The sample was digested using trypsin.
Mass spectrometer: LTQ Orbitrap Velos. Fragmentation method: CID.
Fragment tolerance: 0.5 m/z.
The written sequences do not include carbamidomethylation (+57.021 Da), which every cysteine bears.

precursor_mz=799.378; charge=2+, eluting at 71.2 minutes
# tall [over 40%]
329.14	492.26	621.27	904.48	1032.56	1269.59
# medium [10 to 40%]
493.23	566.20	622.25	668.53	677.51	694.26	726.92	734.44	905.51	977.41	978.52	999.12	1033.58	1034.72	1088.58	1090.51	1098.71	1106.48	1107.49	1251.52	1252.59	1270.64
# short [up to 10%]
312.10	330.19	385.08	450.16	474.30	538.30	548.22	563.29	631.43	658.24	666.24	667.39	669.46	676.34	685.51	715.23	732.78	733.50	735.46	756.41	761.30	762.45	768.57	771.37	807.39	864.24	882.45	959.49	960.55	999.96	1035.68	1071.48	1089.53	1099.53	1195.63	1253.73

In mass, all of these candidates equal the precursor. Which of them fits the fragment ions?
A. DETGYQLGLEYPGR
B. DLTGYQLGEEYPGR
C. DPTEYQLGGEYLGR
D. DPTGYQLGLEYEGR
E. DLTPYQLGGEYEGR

A, sequence DETGYQLGLEYPGR. The number of matched b and y ions is 16 for A, 9 for B, 6 for C, 0 for D and 2 for E.

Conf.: high, 99%
Labelled peaks:
m/z 312.10: y3-NH3
m/z 329.14: y3
m/z 385.08: b4-H2O
m/z 474.30: y4-H2O
m/z 492.26: y4
m/z 493.23: y4 13C
m/z 538.30: a5
m/z 548.22: b5-H2O
m/z 566.20: b5
m/z 621.27: y5
m/z 622.25: y5 13C
m/z 666.24: a6
m/z 668.53: y12-H2O++
m/z 676.34: b6-H2O
m/z 677.51: y12++
m/z 694.26: b6
m/z 734.44: y6
m/z 735.46: y6 13C
m/z 807.39: b7
m/z 864.24: b8
m/z 904.48: y8
m/z 905.51: y8 13C
m/z 959.49: b9-H2O
m/z 977.41: b9
m/z 978.52: b9 13C
m/z 1032.56: y9
m/z 1033.58: y9 13C
m/z 1106.48: b10
m/z 1107.49: b10 13C
m/z 1195.63: y10
m/z 1251.52: b11-H2O
m/z 1252.59: y11
m/z 1253.73: y11 13C
m/z 1269.59: b11
m/z 1270.64: b11 13C